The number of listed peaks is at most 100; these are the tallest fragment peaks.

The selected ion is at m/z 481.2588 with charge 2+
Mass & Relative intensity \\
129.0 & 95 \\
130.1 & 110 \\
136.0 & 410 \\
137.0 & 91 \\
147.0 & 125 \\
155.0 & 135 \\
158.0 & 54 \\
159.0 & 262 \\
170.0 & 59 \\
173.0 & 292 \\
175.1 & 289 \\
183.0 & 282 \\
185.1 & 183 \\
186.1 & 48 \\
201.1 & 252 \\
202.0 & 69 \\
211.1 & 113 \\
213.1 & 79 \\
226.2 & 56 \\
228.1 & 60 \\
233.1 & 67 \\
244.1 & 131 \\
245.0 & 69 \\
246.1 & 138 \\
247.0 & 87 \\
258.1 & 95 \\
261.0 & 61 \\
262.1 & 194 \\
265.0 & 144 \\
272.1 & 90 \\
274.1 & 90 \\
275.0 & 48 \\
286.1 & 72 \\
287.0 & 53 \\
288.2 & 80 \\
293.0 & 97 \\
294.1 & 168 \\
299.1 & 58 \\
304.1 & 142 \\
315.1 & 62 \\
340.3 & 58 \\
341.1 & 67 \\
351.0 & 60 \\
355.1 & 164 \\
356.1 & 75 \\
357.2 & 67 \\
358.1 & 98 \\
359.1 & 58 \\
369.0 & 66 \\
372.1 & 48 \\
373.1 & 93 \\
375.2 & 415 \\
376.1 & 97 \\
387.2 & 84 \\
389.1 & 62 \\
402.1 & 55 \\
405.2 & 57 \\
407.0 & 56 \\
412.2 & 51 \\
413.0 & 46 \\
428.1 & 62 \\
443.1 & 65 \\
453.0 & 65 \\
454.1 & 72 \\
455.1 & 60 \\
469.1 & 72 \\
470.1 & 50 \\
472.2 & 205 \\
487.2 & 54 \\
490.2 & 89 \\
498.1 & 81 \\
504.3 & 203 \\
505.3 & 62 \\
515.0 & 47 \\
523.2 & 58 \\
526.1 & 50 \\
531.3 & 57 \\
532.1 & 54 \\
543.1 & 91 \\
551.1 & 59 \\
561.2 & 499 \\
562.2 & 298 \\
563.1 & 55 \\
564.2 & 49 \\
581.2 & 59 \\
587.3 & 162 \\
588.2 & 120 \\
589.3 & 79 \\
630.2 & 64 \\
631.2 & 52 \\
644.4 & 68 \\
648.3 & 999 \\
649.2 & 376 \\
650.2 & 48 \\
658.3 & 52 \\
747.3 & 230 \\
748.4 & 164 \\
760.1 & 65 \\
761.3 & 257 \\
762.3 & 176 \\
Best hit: EAISWLSR
Confidence in the match: 0.99
Alternative assignments: -
Calculated monoisotopic mass: 960.5029 Da; Mass error: +0.2 ppm; Explained intensity: 40%; Bond coverage: 6 of 7; Protein's organism: Trichodesmium erythraeum; Neutral mass: 960.503 Da; Order not fixed by the main ion series: E1-A2
Interpreted peaks: 158.0 y1-NH3+, 159.0 immonium W, 173.0 a2+, 175.1 y1+, 183.0 b2-H2O+, 201.1 b2+, 244.1 y2-H2O+, 262.1 y2+, 286.1 a3+, 358.1 y3-NH3+, 375.2 y3+, 376.1 y3+ iso1, 472.2 prec-H2O++, 561.2 y4+, 587.3 b5+, 648.3 y5+, 649.2 y5+ iso1, 761.3 y6+

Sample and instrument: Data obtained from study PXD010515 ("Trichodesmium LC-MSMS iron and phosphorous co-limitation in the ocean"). Derived from Trichodesmium erythraeum IMS101. Cleavage enzyme: trypsin. Data acquired on Orbitrap Fusion. MS2 resolution: low (0.5 m/z tolerance).